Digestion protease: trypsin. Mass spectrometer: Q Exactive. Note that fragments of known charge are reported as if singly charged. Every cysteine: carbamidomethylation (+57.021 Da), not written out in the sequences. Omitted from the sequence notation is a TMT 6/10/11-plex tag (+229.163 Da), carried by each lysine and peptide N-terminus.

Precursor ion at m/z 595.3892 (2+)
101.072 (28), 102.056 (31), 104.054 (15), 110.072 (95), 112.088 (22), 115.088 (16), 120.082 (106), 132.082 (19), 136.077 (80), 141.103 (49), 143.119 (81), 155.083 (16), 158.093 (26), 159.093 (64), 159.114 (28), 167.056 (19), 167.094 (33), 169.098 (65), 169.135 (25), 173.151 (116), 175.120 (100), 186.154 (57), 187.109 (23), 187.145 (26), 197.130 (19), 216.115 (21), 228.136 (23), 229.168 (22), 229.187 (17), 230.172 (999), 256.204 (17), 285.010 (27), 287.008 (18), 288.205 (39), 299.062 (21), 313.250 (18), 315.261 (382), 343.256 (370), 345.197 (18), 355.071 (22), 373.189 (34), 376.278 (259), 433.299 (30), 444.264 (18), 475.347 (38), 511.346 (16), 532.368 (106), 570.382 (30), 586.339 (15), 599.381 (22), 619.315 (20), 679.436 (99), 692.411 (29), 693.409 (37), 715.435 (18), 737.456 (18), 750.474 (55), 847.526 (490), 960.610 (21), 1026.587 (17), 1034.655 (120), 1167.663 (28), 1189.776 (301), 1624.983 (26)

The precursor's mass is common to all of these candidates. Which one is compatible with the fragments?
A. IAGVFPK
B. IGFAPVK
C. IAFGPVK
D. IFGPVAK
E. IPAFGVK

E

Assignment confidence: firm
Assignments: 120.082 = imm F, 230.172 = tag ion, 315.261 = a1, 343.256 = b1, 373.189 = PAFG internal, 376.278 = y1, 475.347 = y2, 511.346 = b3, 532.368 = y3, 679.436 = y4, 715.435 = b5, 750.474 = y5, 847.526 = y6, 1189.776 = prec